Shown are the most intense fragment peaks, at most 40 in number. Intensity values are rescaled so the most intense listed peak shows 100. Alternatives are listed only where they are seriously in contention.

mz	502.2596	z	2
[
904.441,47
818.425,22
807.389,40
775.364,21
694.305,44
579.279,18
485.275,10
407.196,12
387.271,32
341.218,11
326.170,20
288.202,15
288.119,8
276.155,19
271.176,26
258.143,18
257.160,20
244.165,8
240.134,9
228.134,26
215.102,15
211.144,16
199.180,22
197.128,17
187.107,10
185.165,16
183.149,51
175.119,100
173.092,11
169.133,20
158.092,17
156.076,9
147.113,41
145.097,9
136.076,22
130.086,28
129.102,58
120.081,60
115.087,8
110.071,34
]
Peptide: VPLDTAMEK
Match probability: 99%
Chemical formula: C43H74N10O15S
Precursor mass error: -0.9 ppm
Share of listed intensity explained: 39%
Cleavages seen: 7 of 8
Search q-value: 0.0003
Order not fixed by the main ion series: T5-A6
What each peak is:
ion	m/z
y(1)-H2O	129.102
y(1)-NH3	130.086
y(1)	147.113
a(2)	169.133
b(2)	197.128
y(2)-H2O	258.143
y(2)	276.155
internal-DTA	288.119
internal-PLD	326.170
y(3)	407.196
y(5)	579.279
y(6)	694.305
y(7)	807.389
y(8)	904.441

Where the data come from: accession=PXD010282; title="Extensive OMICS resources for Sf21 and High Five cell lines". Organisms in this study: Spodoptera frugiperda and Trichoplusia ni. Experimental condition: strain: Sf21; material: cells; extract: tryptic peptides, high pH reversed-phase prefractionated; method: MaxQuant Andromeda peak list, HCD FTMS. Digestion of the proteins employed trypsin. The software merged each recognised isotope cluster into one peak at charge 1.